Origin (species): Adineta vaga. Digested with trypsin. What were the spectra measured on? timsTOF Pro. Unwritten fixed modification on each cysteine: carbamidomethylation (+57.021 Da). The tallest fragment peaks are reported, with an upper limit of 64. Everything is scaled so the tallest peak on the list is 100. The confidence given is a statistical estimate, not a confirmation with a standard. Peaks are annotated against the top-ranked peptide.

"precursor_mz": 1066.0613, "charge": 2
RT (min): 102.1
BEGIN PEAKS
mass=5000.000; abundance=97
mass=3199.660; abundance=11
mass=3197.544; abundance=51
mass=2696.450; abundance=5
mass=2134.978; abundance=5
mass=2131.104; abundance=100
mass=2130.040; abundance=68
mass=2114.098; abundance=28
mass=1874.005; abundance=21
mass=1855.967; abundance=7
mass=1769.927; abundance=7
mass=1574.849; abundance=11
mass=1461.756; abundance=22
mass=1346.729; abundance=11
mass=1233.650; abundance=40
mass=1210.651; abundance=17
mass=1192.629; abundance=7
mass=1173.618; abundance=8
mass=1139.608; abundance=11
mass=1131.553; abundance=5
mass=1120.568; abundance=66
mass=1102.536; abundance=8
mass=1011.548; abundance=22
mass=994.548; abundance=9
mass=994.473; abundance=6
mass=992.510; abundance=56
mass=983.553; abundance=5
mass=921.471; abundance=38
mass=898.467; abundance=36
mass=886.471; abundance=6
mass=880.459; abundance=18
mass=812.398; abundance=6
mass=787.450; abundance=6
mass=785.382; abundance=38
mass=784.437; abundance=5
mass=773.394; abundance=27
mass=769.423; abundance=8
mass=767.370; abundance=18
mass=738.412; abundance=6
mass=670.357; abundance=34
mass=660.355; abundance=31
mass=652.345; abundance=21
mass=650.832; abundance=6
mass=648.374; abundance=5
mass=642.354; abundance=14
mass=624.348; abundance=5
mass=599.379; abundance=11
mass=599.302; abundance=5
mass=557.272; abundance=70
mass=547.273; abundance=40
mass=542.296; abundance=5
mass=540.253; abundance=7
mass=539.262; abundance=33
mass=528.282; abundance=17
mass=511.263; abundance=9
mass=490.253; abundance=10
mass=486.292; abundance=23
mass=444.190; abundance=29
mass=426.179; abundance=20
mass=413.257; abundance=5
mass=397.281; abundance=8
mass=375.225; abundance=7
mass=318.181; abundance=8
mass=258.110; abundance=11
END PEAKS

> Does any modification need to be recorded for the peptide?
No modifications to list.

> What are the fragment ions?
258.110  b2
375.225  y3
413.257  WLI internal
426.179  b3-18
444.190  b3
490.253  y4
528.282  WLID internal
539.262  b4-18
540.253  b4-17
547.273  y5
557.272  b4
642.354  y6-18
652.345  b5-18
660.355  y6
670.357  b5
767.370  b6-18
785.382  b6
880.459  b7-18
898.467  b7
921.471  y8
983.553  a8
992.510  y9
1011.548  b8
1120.568  y10
1139.608  b9
1192.629  b10-18
1210.651  b10
1233.650  y11
1346.729  y12
1461.756  y13
1574.849  y14
1855.967  b16
1874.005  y16
2131.104  parent

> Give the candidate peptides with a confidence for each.
EQWLIDLLQAFNIGDVEK, 99%